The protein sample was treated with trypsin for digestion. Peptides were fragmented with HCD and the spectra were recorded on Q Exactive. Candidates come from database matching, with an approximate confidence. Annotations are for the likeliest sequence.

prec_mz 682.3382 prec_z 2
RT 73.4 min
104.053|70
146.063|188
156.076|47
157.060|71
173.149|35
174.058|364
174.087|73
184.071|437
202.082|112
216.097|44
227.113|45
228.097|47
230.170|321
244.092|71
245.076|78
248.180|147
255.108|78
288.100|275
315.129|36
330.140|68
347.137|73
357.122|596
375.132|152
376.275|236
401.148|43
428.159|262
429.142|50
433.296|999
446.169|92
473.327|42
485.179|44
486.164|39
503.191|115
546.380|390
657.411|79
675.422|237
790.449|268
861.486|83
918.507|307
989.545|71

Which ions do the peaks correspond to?
* 376.28 = y1 +K(tmt)
* 433.30 = y2 +G
* 546.38 = y3 +I
* 675.42 = y4 +E
* 790.45 = y5 +D
* 861.49 = y6 +A
* 918.51 = y7 +G
* 989.55 = y8 +A
* 174.06 = b1 +(ac)-M
* 288.10 = b2 +N
* 375.13 = b3 +S
* 446.17 = b4 +A
* 503.19 = b5 +G
* 657.41 = y4-H2O
* 357.12 = b3-H2O
* 428.16 = b4-H2O
* 429.14 = b4-NH3
* 485.18 = b5-H2O
* 486.16 = b5-NH3
* 146.06 = a1
* 347.14 = a3
* 174.09 = NS-CO internal
* 184.07 = NS-H2O internal
* 202.08 = NS internal
* 216.10 = SAG internal
* 244.09 = GAD internal
* 245.08 = DE internal
* 315.13 = AGAD internal
* 330.14 = NSAG internal
* 104.05 = Imm-M
* 230.17 = intact tag

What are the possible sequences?
(ac)-MNSAGADEIGK(tmt)
Confidence in the match: almost certain, 99%
Alternative assignments: none in contention

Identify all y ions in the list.
y1, y2, y3, y4, y5, y6, y7 and y8.

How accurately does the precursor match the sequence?
The theoretical value, m/z 682.3399, yields a relative error of -2.5 ppm.

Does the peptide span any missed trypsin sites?
No, none.

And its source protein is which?
DAZ-associated protein 1 (Dazap1, Q9JII5), residues 1 to 11.